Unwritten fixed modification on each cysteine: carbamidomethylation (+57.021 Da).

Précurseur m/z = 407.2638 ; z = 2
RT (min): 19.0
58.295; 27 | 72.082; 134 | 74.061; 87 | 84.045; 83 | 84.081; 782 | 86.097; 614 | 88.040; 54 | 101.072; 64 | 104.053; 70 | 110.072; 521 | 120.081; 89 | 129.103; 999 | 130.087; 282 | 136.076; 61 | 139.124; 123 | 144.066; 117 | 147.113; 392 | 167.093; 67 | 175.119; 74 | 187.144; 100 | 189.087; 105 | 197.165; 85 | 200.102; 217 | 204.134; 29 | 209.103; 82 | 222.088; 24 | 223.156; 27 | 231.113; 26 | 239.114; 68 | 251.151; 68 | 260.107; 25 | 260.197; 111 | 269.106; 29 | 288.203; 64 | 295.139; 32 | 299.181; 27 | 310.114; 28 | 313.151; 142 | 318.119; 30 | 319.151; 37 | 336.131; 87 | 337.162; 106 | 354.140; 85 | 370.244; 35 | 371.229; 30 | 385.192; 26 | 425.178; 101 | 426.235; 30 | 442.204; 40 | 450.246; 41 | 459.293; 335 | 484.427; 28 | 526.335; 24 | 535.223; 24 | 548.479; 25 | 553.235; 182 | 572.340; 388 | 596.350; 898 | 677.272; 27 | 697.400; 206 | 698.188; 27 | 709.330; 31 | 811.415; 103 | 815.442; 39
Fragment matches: y1 +K (147.113), y2 +I (260.197), y5 +PNT (572.340), y1-H2O (129.103), y1-NH3 (130.087), internal-PNT-H2O (295.139), internal-PNT (313.151), internal-IPNT (426.235), immonium T (74.061), immonium K-NH3 (84.081), immonium L/I (86.097)
What it could be: {"KIPNTIK": "probable"}
Modified residues: none
Formula: C37H68N10O10
Monoisotopic mass: 812.5120 Da
Precursor mass error: +1.3 ppm
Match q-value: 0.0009
Protein: Penicillin-binding protein 2 (mrdA, A0A0B7GRU3)
Protein positions: 117-123
Precursor neutral mass: 812.513 Da

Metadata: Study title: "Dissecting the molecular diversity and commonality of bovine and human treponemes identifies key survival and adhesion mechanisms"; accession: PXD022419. Sample conditions: organism: Treponema phagedenis; material: cell pellet. Peptides were produced with trypsin as the protease. The instrument used was Q Exactive.